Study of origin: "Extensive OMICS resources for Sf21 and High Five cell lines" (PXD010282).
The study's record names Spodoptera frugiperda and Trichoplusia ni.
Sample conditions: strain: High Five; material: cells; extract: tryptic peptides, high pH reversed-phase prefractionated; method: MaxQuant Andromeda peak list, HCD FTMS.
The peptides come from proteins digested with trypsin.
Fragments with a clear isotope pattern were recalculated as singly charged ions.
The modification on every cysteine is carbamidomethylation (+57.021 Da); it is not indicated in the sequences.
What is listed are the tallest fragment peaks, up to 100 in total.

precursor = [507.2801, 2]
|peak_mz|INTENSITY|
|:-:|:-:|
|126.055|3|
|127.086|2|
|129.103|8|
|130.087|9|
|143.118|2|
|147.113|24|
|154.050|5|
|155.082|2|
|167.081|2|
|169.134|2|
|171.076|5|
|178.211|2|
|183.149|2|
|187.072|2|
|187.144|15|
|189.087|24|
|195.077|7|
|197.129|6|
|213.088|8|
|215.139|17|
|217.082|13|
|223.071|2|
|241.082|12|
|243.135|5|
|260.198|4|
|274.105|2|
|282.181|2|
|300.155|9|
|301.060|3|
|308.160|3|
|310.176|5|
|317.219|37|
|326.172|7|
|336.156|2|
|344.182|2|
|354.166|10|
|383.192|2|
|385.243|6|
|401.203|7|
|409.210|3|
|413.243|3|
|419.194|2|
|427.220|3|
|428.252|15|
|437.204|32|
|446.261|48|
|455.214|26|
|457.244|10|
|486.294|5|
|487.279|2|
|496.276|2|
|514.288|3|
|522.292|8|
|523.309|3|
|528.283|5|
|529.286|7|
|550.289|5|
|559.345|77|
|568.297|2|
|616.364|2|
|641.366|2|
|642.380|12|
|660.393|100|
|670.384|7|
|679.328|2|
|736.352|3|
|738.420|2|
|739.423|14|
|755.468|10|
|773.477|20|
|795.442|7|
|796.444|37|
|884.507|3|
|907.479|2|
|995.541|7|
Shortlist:
#1 EE[Dehydrated]LTLEGIK (tentative, 50%)
#2 E[Dehydrated]ELTLEGIK (tentative, 40%)
Observed mass: 1012.546 Da
Ions assigned (first sequence):
  660.393 y6
  559.345 y5
  446.261 y4
  317.219 y3
  437.204 b4-H2O
  455.214 b4
  147.113 y1
  773.477 y7
  215.139 int LT
  187.144 int LT-CO
  428.252 y4-H2O
  642.380 y6-H2O
  241.082 b2
  755.468 y7-H2O
  354.166 b3
  130.087 y1-NH3
  300.155 int LEG
  213.088 a2
  129.103 y1-H2O
  326.172 a3
  401.203 int TLEG
  197.129 int LT-H2O
  550.289 b5-H2O
  243.135 int LE
  260.198 y2
  884.507 y8
  736.352 b7-H2O
  427.220 a4
  344.182 int TLE
  679.328 b6-H2O
  223.071 b2-H2O
  336.156 b3-H2O
  187.072 int EG
  568.297 b5